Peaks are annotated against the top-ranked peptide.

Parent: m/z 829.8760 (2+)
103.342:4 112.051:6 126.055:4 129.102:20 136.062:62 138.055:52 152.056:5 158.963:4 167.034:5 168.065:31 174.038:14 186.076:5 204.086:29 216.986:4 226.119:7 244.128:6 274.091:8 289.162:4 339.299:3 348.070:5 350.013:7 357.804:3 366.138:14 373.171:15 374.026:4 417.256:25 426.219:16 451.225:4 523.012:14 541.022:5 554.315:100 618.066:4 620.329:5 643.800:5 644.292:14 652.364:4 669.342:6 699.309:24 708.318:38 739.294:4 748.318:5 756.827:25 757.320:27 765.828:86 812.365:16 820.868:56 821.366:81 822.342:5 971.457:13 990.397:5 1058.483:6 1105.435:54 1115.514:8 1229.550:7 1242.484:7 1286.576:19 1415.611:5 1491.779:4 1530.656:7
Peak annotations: y4 (417.256), y5 (554.315), y6 (669.342), y9 (971.457), y10 (1058.483), y11 (1115.514), y13 (1229.550), y14 (1286.576), y14++ (643.800), y15 (1415.611), y15++ (708.318), y16 (1530.656), y16++ (765.828), b2 (244.128), b3 (373.171), b11 (990.397), b12 (1105.435), b13 (1242.484), b16++ (756.827), y1-H2O (129.102), y15-H2O++ (699.309), b2-H2O (226.119), b9-H2O (757.320), b16-NH3++ (748.318), p-H2O++ (820.868), p-NH3++ (821.366)
Peptide matches:
- KDEGGGGSSSQDHGGRK, 0.99
PTMs: none; Chemical formula: C63H103N25O28; Monoisotopic mass: 1657.7404 Da; Intensity explained: 64%; From protein: G patch domain-containing protein 8 (GPATCH8, Q9UKJ3); Residues: 769-785; Species: Homo sapiens; Neutral mass: 1657.737 Da; Order not shown by the fragments: S9-Q11, G14-R16

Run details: Material from Homo sapiens was analysed. Sample conditions: run type: fraction series; strain: HCCLM3; material: cells; health: hepatocellular carcinoma; method: Q Exactive, data-dependent LC-MS/MS. Peptide fragmentation: HCD.